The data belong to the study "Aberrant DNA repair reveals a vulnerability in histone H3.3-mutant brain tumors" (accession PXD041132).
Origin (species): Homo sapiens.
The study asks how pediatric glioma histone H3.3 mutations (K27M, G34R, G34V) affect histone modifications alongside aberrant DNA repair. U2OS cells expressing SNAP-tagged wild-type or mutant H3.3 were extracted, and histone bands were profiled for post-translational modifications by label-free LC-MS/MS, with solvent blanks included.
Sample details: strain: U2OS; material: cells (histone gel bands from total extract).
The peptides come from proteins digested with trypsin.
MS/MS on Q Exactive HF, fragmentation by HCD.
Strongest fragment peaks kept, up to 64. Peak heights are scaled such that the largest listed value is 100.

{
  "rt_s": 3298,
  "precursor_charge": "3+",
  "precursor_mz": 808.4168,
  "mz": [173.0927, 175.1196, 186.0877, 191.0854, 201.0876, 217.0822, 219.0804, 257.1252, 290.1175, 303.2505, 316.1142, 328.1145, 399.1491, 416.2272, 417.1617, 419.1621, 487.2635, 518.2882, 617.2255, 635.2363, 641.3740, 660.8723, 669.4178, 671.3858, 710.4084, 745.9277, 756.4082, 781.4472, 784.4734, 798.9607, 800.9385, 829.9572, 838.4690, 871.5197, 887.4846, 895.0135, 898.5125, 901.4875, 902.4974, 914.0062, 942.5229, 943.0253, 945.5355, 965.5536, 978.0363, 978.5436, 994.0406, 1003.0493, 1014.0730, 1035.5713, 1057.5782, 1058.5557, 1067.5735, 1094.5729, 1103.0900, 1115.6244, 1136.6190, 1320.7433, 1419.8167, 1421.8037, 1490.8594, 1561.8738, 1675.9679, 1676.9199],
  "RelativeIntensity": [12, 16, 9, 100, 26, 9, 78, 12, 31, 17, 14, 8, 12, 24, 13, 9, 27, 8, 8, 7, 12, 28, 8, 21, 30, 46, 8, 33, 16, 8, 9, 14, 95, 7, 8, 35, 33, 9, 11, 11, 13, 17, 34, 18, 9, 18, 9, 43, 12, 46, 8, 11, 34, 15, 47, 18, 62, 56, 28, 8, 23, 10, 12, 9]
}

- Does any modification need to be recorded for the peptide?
  Yes (propionylation on K12 and propionylation on K17).

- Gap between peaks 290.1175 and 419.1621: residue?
  Difference 129.0446, in line with glutamate (E) (residue mass 129.0426).

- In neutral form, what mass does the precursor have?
  Using (m/z − 1.00728) × 3, the mass is 2422.229 Da.

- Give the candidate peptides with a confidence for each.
  1. SMAEDTINAAVK(+56.03)THNLK(+56.03)AGPSR (confidence 0.90)

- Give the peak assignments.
  AE-CO internal (173.09), y1 (175.12), NA internal (186.09), a2 (191.09), AE internal (201.09), DT internal (217.08), b2 (219.08), NAA internal (257.13), b3 (290.12), AED internal (316.11), y4 (416.23), AEDT internal (417.16), b4 (419.16), y5 (487.26), y9++ (518.29), b6-H2O (617.23), b6 (635.24), y11++ (660.87), y6 (671.39), y12++ (710.41), y13++ (745.93), y14++ (781.45), y7 (784.47), y15-NH3++ (829.96), y15++ (838.47), y16++ (895.01), y8 (898.51), y17++ (945.54), y18-H2O++ (994.04), y18++ (1003.05), y9 (1035.57), y19-H2O++ (1058.56), y19++ (1067.57), y20-NH3++ (1094.57), y20++ (1103.09), y10 (1136.62), y11 (1320.74), y12 (1419.82), y13 (1490.86), y14 (1561.87)

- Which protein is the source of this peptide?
  Glycerol-3-phosphate dehydrogenase, mitochondrial (GPD2, P43304), residues 442 to 463.

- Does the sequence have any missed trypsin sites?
  Missed cleavages: none.

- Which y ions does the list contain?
  y1, y4, y5, y6, y7, y8, y9, y10, y11, y12, y13, y14, y15, y16, y17, y18, y19 and y20.

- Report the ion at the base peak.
  The identity of the m/z 191.0854 peak is a2: the first 2 residues (SM), charge 1+, minus CO.